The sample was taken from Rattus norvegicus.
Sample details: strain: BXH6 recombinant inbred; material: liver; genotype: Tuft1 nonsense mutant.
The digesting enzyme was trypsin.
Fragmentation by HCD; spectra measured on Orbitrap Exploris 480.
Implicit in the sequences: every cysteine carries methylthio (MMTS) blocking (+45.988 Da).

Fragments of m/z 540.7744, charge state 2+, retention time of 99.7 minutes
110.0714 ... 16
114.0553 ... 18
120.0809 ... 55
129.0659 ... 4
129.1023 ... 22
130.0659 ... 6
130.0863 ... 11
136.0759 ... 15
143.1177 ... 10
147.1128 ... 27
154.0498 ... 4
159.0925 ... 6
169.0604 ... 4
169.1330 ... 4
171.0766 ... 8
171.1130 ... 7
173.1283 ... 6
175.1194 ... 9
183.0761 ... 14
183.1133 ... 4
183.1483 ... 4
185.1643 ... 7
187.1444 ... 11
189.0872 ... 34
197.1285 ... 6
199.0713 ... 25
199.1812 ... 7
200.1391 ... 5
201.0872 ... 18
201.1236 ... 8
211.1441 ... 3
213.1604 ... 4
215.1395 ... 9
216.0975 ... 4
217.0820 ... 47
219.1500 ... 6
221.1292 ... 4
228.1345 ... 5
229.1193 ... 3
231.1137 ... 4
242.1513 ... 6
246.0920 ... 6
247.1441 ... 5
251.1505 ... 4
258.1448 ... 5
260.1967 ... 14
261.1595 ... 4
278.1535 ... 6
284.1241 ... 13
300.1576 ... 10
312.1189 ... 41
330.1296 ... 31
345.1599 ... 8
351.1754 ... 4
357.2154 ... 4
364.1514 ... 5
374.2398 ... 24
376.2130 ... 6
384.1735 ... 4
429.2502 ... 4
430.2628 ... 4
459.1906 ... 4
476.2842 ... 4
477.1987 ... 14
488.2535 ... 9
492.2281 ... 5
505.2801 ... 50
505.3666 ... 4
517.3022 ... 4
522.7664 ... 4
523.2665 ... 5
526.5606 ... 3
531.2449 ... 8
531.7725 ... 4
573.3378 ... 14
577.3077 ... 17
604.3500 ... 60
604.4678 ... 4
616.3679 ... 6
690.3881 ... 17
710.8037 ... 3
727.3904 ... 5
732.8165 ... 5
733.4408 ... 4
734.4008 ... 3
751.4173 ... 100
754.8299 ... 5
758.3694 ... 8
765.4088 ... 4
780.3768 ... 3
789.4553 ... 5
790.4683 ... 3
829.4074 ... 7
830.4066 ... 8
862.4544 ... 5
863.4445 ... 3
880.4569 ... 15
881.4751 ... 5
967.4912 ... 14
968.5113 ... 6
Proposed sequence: [+42.0106]-ASEFVMNLK (0.99)
Chemical formula: C48H77N11O15S; Monoisotopic mass: 1079.5321 Da; Bond coverage: 8 of 8; Residues whose order the peaks leave open: none
Fragment annotation: 147.11 y1 | 260.20 y2 | 374.24 y3 | 505.28 y4 | 604.35 y5 | 751.42 y6 | 376.21 y6²⁺ | 880.46 y7 | 967.49 y8 | 114.06 b1 | 201.09 b2 | 330.13 b3 | 477.20 b4 | 129.10 y1-H2O | 130.09 y1-NH3 | 357.22 y3-NH3 | 488.25 y4-NH3 | 862.45 y7-H2O | 183.08 b2-H2O | 312.12 b3-H2O | 459.19 b4-H2O | 531.77 p-H2O²⁺ | 189.09 int(SE-CO) | 199.07 int(SE-H2O) | 200.14 int(NL-CO) | 217.08 int(SE) | 219.15 int(FV-CO) | 228.13 int(NL) | 246.09 int(MN) | 247.14 int(FV) | 345.16 int(VMN) | 364.15 int(SEF) | 492.23 int(FVMN) | 120.08 imm. F